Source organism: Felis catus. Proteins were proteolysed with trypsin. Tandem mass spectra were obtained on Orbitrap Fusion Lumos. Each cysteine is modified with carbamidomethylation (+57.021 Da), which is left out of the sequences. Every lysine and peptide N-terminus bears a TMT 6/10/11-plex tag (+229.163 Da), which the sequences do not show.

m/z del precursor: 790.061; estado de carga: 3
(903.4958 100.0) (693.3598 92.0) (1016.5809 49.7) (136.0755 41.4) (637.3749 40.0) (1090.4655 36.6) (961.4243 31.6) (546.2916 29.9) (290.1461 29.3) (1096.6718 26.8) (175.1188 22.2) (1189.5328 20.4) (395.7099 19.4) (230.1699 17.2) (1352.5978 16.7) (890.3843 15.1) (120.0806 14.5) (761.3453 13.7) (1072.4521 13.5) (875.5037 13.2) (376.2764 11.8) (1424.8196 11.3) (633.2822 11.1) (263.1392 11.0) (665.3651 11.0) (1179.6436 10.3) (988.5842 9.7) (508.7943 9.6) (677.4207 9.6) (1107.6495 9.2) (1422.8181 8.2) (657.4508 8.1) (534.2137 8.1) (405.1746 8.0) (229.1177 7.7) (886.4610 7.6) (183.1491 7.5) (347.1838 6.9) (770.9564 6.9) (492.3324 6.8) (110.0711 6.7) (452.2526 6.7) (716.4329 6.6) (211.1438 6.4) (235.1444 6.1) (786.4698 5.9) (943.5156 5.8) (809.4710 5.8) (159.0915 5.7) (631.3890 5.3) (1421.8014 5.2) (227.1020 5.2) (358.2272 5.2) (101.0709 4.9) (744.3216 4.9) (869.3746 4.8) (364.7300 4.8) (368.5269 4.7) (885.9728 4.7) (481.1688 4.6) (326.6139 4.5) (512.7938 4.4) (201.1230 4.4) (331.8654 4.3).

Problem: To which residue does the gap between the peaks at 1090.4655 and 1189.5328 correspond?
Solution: A residue mass of 99.0684, that of valine (V), matches the observed gap of 99.0673.

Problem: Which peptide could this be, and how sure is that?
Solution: QMGFPLIYVEAEQVEDDR (0.99)

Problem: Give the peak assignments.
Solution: {"903.4958": "b(6)", "693.3598": "b(4)", "1016.5809": "b(7)", "136.0755": "imm. Y", "1090.4655": "y(9)", "961.4243": "y(8)", "546.2916": "b(3)", "290.1461": "y(2)", "175.1188": "y(1)", "1189.5328": "y(10)", "230.1699": "cleaved tag", "1352.5978": "y(11)", "890.3843": "y(7)", "120.0806": "imm. F", "761.3453": "y(6)", "1072.4521": "y(9)-H2O", "875.5037": "a(6)", "633.2822": "y(5)", "263.1392": "int(YV)", "665.3651": "a(4)", "1179.6436": "b(8)", "988.5842": "a(7)", "534.2137": "y(4)", "405.1746": "y(3)", "229.1177": "int(VE)", "183.1491": "int(PL-CO)", "211.1438": "int(PL)", "235.1444": "int(YV-CO)", "358.2272": "b(1)", "101.0709": "imm. Q", "744.3216": "y(6)-NH3", "201.1230": "int(VE-CO)"}

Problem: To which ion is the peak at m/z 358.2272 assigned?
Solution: What appears at m/z 358.2272 is b(1), namely the first residue (Q), charge 1+.

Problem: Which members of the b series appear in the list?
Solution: b1, b3, b4, b6, b7 and b8.

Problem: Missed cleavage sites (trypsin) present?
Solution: No.

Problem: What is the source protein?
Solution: Aminopeptidase (NPEPPS, A0ABI7XWW4), residues 500 to 517.